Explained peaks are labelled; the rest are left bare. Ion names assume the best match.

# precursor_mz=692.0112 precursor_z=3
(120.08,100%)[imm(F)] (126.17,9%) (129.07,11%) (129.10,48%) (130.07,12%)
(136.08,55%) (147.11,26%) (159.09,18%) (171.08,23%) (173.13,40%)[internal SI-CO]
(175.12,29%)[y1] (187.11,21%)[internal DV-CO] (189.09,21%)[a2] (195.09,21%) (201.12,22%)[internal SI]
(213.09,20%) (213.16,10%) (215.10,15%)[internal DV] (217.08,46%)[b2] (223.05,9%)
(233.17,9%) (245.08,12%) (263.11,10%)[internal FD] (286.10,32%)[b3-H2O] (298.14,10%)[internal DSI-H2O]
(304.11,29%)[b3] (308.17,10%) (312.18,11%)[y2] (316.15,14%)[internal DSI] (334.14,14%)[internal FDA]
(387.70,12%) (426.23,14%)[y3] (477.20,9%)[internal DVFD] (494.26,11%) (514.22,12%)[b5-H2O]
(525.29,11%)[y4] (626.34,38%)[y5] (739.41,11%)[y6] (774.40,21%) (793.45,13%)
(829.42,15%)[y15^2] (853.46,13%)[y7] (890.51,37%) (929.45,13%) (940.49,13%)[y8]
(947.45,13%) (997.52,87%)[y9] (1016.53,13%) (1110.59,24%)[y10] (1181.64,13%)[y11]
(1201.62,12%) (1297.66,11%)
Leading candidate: TDSIDVFDALGSNITVNHR (0.99)
Modifications: none
Precursor error: -0.4 ppm
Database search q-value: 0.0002
Precursor neutral mass: 2073.012 Da
Residues the ladder does not order: T1-D2, D5-D8

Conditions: Digestion enzyme: trypsin. The mass spectrometer was Q Exactive HF.